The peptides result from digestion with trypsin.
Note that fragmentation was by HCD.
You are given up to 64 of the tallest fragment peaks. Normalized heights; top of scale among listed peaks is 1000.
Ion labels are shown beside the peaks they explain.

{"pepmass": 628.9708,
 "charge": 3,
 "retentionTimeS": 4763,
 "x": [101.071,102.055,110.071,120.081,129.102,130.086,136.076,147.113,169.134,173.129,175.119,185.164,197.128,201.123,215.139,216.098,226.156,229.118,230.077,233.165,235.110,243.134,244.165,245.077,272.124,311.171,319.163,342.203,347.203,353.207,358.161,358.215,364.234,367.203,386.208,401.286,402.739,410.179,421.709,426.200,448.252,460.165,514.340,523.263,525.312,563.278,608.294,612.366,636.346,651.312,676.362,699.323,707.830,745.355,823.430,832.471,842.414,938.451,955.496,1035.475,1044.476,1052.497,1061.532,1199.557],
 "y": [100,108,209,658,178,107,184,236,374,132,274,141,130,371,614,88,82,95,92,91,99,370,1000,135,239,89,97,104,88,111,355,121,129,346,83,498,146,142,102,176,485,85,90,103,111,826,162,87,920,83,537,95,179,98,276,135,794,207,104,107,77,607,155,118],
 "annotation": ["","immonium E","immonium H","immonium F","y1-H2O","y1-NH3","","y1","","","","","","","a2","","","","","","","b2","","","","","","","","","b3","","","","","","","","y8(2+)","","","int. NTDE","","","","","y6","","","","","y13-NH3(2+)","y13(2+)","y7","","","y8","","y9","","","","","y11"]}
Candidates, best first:
1. LEDINTDELPHGGEAFK (0.99)
Calculated mass: 1883.8901 Da
Matched intensity: 30%
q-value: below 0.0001
Neutral mass: 1883.891 Da
Order not fixed by the main ion series: L1-E2, N5-T6, D7-E8, G12-F16